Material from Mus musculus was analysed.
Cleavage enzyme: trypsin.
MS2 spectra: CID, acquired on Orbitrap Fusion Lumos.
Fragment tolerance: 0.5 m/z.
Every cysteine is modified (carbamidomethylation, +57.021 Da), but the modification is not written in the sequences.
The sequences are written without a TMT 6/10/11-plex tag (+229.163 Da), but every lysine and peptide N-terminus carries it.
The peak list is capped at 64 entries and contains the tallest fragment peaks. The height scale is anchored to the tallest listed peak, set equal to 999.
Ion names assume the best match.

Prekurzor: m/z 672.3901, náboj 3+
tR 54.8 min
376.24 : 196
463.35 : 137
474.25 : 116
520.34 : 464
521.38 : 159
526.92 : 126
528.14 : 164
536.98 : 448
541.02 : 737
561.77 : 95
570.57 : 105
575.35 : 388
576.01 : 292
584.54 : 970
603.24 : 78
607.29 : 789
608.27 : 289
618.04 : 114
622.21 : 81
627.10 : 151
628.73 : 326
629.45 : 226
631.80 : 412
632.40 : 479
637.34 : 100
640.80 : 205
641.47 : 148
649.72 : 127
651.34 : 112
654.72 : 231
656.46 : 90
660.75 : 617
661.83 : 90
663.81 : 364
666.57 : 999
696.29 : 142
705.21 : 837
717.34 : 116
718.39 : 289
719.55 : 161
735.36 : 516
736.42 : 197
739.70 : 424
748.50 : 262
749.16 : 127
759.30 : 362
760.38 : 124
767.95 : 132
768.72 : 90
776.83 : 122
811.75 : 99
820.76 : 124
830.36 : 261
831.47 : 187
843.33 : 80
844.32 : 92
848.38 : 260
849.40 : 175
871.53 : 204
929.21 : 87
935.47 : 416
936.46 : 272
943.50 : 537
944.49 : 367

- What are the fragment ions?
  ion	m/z
y(1)	376.24
y(2) or b(7)-H2O 2+	463.35
y(3)	520.34
y(3) M+1	521.38
y(8) 2+	536.98
b(8) 2+	541.02
b(9) 2+	584.54
y(4)	607.29
y(4) M+1	608.27
y(10) 2+	628.73
b(10) 2+	640.80
prec-H2O 3+	666.57
b(11) 2+	705.21
y(5)-H2O	717.34
y(5)	735.36
y(5) M+1	736.42
b(12) 2+	748.50
b(5)	759.30
b(5) M+1	760.38
b(13) 2+	776.83
b(6) or y(6)-H2O	830.36
y(6)	848.38
y(6) M+1	849.40
y(7)	935.47
y(7) M+1	936.46
b(7)	943.50
b(7) M+1	944.49

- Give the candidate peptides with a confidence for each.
  VITTDALHSLQSGSK
Confidence: 0.99

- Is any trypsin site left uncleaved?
  Count: 0.

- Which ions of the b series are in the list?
  b5, b7, b8, b9, b10, b11, b12 and b13.

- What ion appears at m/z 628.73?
  mz=628.73; ion=y(10) 2+; description=the last 10 residues (ALHSLQSGSK), charge 2+

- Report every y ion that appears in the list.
  y1, y3, y4, y5, y6, y7, y8 and y10.